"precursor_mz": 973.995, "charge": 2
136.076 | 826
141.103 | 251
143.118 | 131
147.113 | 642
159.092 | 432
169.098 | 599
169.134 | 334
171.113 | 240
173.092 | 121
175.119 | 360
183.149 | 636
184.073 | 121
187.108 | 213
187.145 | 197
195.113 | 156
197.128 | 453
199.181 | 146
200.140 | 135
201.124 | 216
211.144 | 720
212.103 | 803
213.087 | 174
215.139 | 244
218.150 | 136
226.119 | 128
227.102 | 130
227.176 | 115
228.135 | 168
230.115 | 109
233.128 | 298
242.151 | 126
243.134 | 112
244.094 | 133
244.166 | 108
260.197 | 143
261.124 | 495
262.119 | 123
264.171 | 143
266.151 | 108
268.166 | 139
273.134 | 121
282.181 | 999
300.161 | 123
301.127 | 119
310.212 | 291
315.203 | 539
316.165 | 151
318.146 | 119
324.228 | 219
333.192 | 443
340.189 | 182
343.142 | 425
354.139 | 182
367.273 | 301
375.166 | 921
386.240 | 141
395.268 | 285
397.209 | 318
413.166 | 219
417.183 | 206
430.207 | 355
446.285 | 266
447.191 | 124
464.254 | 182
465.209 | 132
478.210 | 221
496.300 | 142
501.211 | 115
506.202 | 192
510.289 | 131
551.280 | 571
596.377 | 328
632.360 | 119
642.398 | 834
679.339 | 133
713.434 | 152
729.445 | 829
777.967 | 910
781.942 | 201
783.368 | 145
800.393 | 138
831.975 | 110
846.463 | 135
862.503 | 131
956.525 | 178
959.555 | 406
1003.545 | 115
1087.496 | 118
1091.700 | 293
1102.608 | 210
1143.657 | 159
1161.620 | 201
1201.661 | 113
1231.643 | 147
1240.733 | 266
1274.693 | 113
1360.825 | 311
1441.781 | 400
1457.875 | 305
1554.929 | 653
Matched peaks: 136.076 Y immonium, 147.113 y_1, 159.092 W immonium, 233.128 a_2, 261.124 b_2, 268.166 internal-APV, 310.212 internal-PVL, 316.165 y_2-NH3, 333.192 y_2, 340.189 internal-PIE, 343.142 internal-PNM, 375.166 b_3, 397.209 internal-PIEG, 430.207 internal-NFAP, 478.210 a_4, 506.202 b_4, 642.398 y_5, 713.434 y_6, 1087.496 b_10, 1102.608 y_10, 1231.643 y_11, 1441.781 y_13
ID: YPNMPIEGANFAPVLWK - high
PTMs: none; Explained intensity: 30%; Bonds covered: 10 of 16; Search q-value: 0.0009; Measured neutral mass: 1945.975 Da; Stretches of unproven order: Y1-P2, P5-I6, G8-N10, P13-L15

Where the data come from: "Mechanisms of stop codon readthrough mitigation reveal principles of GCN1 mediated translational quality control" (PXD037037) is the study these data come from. Species in the dataset: Caenorhabditis elegans and Homo sapiens. enzyme=trypsin. The measurements used Q Exactive HF as the mass spectrometer and HCD for fragmentation.